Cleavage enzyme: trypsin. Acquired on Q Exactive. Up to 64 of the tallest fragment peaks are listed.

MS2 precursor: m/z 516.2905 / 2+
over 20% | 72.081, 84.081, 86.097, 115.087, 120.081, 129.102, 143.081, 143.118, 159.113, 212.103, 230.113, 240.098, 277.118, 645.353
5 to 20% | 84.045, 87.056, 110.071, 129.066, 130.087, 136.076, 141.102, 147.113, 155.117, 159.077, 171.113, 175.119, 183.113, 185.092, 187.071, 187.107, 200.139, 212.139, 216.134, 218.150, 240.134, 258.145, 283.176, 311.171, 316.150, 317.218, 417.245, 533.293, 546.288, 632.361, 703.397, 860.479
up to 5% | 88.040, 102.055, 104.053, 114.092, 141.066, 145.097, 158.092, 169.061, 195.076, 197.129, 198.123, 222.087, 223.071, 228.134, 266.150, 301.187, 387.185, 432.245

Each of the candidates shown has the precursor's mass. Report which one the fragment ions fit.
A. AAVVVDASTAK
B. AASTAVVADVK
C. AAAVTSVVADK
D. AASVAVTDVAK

Option D: AASVAVTDVAK. Series b and y, matched ions: 3 for A, 4 for B, 3 for C and 9 for D.

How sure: 99%
Annotated peaks: 147.113 y1 | 218.150 y2 | 317.218 y3 | 432.245 y4 | 533.293 y5 | 632.361 y6 | 703.397 y7 | 143.081 b2 | 230.113 b3 | 129.102 y1-H2O | 130.087 y1-NH3 | 200.139 y2-H2O | 258.145 y5-H2O++ | 212.103 b3-H2O | 311.171 b4-H2O | 115.087 a2 | 316.150 internal VTD | 387.185 internal AVTD | 72.081 imm(V) | 84.081 imm(K-NH3) | 88.040 imm(D)